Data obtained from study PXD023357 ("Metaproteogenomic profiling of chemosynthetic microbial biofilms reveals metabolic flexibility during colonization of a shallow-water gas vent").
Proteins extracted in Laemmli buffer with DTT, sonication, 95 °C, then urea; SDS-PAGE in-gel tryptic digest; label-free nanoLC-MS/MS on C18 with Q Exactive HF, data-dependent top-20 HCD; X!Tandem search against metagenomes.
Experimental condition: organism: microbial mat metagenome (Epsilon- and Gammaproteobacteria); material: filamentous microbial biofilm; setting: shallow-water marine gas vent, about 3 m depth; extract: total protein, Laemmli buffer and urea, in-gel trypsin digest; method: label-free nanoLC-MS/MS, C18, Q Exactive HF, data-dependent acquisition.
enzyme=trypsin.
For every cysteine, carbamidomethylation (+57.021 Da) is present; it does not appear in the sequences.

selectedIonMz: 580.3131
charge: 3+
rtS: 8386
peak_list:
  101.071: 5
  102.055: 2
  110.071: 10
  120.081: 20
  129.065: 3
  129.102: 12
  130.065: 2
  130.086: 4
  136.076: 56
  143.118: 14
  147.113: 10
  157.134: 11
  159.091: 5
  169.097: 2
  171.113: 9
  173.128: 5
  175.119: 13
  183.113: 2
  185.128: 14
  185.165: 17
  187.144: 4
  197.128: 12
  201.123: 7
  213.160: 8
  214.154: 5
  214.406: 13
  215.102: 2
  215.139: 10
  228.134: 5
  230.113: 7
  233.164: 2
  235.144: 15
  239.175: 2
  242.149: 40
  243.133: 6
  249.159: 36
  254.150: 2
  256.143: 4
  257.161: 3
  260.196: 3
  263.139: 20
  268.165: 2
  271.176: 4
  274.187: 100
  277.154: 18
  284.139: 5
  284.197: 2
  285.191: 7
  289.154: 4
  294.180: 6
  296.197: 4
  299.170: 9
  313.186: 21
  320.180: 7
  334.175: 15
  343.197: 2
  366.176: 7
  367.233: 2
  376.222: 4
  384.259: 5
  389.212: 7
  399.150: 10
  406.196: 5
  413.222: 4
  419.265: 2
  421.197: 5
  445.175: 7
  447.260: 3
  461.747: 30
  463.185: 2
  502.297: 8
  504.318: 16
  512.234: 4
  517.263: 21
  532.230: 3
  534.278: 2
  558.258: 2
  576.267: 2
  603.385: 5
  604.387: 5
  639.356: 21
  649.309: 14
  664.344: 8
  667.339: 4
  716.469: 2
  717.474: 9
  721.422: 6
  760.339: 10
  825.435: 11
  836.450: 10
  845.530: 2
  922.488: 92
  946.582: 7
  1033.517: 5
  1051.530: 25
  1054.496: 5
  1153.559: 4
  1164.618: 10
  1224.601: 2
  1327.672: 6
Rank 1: GAIAVYIEPWHIDVR
Confidence: very high
Mods: none; Elemental formula: C82H123N21O21; Precursor mass error: -1.6 ppm; Matched intensity: 72%; Bonds covered: 13 of 14; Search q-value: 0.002; Residues the ladder does not order: G1-A2
Peak annotations:
  101.071 a2
  102.055 immonium E
  110.071 immonium H
  129.065 b2
  136.076 immonium Y
  143.118 int AV-CO
  157.134 int AI-CO
  159.091 immonium W
  171.113 int AV
  175.119 y1
  185.128 int AI
  214.154 a3
  215.102 int DV
  215.139 int IE-CO
  235.144 int VY-CO
  242.149 b3
  243.133 int IE
  249.159 int YI-CO
  256.143 int PW-CO
  257.161 y2-NH3
  263.139 int VY
  274.187 y2
  277.154 int YI
  284.139 int PW
  284.197 int IAV
  285.191 a4
  313.186 b4
  320.180 y5^2+
  334.175 int AVY
  366.176 int HID
  376.222 int VYI
  389.212 y3
  406.196 int YIE
  413.222 y6^2+
  421.197 int PWH
  447.260 int IAVY
  461.747 y7^2+
  502.297 y4
  517.263 y8-H2O^2+
  534.278 int PWHI
  639.356 y5
  649.309 int PWHID
  664.344 y10^2+
  825.435 y6
  922.488 y7
  1033.517 y8-H2O
  1051.530 y8
  1164.618 y9
  1327.672 y10